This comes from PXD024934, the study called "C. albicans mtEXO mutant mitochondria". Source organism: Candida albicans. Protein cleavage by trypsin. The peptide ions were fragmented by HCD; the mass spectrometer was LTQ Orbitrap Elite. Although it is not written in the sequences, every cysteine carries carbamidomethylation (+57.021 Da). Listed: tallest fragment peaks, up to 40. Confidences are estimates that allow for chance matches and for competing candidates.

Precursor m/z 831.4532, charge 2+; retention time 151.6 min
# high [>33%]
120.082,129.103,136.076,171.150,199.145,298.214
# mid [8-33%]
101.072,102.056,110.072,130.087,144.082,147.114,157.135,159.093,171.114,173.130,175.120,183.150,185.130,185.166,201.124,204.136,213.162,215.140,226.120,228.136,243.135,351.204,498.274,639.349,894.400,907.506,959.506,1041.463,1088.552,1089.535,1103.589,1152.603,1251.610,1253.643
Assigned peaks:
  147.114 y1
  204.136 y2
  351.204 y3
  498.274 y4
  959.506 y8
  1088.552 y9
  1251.610 y10
  199.145 b2
  298.214 b3
  129.103 y1-H2O
  130.087 y1-NH3
  171.150 a2
  185.166 internal VL-CO
  213.162 internal VL
  101.072 Imm-Q
  102.056 Imm-E
  120.082 Imm-F
  136.076 Imm-Y
Proposed peptide: VVVLYEGYQIFFGK
Confidence in the match: 0.99
Molecular formula: C83H120N16O20
Precursor error: +3.2 ppm
Explained intensity: 59%
Backbone bonds with an ion: 9 of 13
Order taken from the database: G7-I10